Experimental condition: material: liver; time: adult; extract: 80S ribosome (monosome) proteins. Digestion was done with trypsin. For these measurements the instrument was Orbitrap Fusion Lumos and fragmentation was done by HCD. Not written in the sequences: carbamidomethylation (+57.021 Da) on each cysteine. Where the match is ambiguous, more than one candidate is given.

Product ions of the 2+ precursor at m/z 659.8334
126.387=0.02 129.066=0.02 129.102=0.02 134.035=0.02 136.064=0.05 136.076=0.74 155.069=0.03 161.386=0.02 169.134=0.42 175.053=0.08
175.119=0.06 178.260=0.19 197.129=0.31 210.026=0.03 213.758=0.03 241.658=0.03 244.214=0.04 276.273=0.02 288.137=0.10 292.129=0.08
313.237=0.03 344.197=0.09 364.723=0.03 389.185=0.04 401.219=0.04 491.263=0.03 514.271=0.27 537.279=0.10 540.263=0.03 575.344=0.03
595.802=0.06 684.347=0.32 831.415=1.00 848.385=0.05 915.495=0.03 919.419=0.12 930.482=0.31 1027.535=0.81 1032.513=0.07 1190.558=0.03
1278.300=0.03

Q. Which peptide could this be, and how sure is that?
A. GAYPVFFNFTR
How sure: 0.99
Close rivals: none found

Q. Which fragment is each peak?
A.
y6+	831.415
y8+	1027.535
imm(Y)	136.076
int. PV-CO	169.134
y5+	684.347
y7+	930.482
int. PV	197.129
y8++	514.271
y4+	537.279
int. PVF	344.197
b3+	292.129
y9++	595.802
y1+	175.119
b4+	389.185
int. PVFF	491.263
b2+	129.066

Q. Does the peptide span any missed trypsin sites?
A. It has none.

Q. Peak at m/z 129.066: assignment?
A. m/z 129.066 corresponds to b2+, i.e. the first 2 residues (GA), charge 1+.

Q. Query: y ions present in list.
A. y1, y4, y5, y6, y7, y8 and y9.